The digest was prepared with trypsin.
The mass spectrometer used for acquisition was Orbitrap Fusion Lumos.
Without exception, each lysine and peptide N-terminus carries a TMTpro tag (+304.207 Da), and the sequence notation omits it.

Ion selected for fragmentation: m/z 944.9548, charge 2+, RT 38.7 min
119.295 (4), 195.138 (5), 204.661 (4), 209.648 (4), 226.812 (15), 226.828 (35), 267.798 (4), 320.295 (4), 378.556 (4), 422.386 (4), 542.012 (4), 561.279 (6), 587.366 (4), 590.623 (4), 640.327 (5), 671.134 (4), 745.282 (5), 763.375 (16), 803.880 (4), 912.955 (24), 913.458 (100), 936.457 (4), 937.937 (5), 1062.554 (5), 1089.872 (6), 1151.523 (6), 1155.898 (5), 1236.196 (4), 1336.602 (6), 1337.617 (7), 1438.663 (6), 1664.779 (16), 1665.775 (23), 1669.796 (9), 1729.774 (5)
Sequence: M[Oxidation]TSVGSQDTTGPMTR - 90%
Modified residues: oxidation on M1
Monoisotopic mass: 1887.8991 Da
Error: -2.1 ppm
Bonds covered: 4 of 14
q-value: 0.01
Neutral mass: 1887.895 Da
Stretches of unproven order: M1-T2, V4-D8, G11-R15
Fragment ions: y5 at 561.279, b3 at 640.327, y7 at 763.375, precursor-CH4SO++ at 912.955, precursor-NH3++ at 936.457, y13 at 1336.602, y13 isotope at 1337.617